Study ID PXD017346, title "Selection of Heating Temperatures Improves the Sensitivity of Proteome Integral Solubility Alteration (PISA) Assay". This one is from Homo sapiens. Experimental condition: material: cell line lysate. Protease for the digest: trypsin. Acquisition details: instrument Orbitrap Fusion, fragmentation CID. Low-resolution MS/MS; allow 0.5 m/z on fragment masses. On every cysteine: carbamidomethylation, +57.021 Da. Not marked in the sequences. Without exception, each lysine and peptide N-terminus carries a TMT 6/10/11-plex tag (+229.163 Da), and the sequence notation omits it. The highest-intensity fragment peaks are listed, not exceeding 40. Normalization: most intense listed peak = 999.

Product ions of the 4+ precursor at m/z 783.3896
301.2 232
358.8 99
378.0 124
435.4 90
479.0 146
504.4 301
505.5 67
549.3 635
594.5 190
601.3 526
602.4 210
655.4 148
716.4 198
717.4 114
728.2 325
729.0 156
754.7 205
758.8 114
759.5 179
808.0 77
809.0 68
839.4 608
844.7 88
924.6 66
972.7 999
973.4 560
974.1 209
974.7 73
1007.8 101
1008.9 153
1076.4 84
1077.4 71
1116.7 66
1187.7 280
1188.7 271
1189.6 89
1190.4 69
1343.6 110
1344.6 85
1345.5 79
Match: ALGALVDSCAPGLCPDWESWDPQK
P(correct): 90%
Modified residues: only the fixed ones
Molecular formula: C133[13C]8H214N32[15N]2O42S2
Theoretical neutral mass: 3129.5305 Da
Error: -0.4 ppm
Intensity explained: 63%
Backbone bonds with an ion: 12 of 23
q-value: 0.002
Protein match: Filamin-B (FLNB, O75369)
Species: Homo sapiens
Observed mass: 3129.529 Da
Residues the ladder does not order: L2-L5, P11-L13, P15-W20, Q23-K24
Fragment ions: y2 at 504.4 | y3 at 601.3 | y4 at 716.4 | y4++ at 358.8 | y10++ at 758.8 | y11++ at 839.4 | y14++ at 972.7 | y15++ at 1007.8 | b1 at 301.2 | b5 at 655.4 | b6 at 754.7 | b6++ at 378.0 | b7++ at 435.4 | b8++ at 479.0 | b9 at 1116.7 | b10 at 1187.7 | b10++ at 594.5 | b13++ at 728.2 | b14++ at 808.0 | y2 13C at 505.5 | y3 13C at 602.4 | y4 13C at 717.4